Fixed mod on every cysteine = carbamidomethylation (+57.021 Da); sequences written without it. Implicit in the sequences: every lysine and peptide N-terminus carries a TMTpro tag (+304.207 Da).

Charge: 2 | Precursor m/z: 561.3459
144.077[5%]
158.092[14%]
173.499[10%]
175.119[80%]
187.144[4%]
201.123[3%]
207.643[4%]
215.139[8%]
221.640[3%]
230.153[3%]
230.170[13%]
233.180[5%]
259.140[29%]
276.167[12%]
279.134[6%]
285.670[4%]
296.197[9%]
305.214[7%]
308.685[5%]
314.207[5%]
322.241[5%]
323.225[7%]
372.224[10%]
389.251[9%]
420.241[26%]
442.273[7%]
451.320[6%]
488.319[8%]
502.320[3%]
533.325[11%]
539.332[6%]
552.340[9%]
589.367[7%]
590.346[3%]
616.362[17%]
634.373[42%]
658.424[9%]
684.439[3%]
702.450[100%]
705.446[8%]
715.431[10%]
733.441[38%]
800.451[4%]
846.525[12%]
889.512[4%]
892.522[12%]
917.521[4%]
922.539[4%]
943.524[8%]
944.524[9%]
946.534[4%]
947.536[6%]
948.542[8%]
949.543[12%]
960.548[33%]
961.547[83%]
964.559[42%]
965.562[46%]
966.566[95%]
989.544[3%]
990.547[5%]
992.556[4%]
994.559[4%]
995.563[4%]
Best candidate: DLTVITR, 99%
Mods: only the fixed ones
Theoretical neutral mass: 1120.6777 Da
Explained intensity: 49%
Bond coverage: 6 of 6
Species: Rattus norvegicus
Measured neutral mass: 1120.677 Da
Peak identities:
144.077[5%] (n/a)
158.092[14%] (y1-NH3)
173.499[10%] (n/a)
175.119[80%] (y1)
187.144[4%] (LT-CO internal)
201.123[3%] (TV internal)
207.643[4%] (n/a)
215.139[8%] (LT internal)
221.640[3%] (n/a)
230.153[3%] (n/a)
230.170[13%] (n/a)
233.180[5%] (n/a)
259.140[29%] (y2-NH3)
276.167[12%] (y2)
279.134[6%] (n/a)
285.670[4%] (n/a)
296.197[9%] (LTV-H2O internal)
305.214[7%] (tag ion)
308.685[5%] (n/a)
314.207[5%] (LTV internal)
322.241[5%] (n/a)
323.225[7%] (n/a)
372.224[10%] (y3-NH3)
389.251[9%] (y3)
420.241[26%] (b1)
442.273[7%] (n/a)
451.320[6%] (n/a)
488.319[8%] (y4)
502.320[3%] (n/a)
533.325[11%] (b2)
539.332[6%] (n/a)
552.340[9%] (prec-H2O 2+)
589.367[7%] (y5)
590.346[3%] (n/a)
616.362[17%] (b3-H2O)
634.373[42%] (b3)
658.424[9%] (n/a)
684.439[3%] (y6-H2O)
702.450[100%] (y6)
705.446[8%] (a4)
715.431[10%] (b4-H2O)
733.441[38%] (b4)
800.451[4%] (n/a)
846.525[12%] (b5)
889.512[4%] (n/a)
892.522[12%] (n/a)
917.521[4%] (n/a)
922.539[4%] (n/a)
943.524[8%] (n/a)
944.524[9%] (n/a)
946.534[4%] (n/a)
947.536[6%] (n/a)
948.542[8%] (n/a)
949.543[12%] (n/a)
960.548[33%] (n/a)
961.547[83%] (n/a)
964.559[42%] (n/a)
965.562[46%] (n/a)
966.566[95%] (n/a)
989.544[3%] (n/a)
990.547[5%] (n/a)
992.556[4%] (n/a)
994.559[4%] (n/a)
995.563[4%] (n/a)

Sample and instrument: Species of origin: Rattus norvegicus. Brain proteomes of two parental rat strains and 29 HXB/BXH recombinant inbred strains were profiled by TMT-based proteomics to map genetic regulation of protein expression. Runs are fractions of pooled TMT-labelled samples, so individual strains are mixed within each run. Protease used: trypsin. Data were collected with HCD fragmentation on Orbitrap Fusion.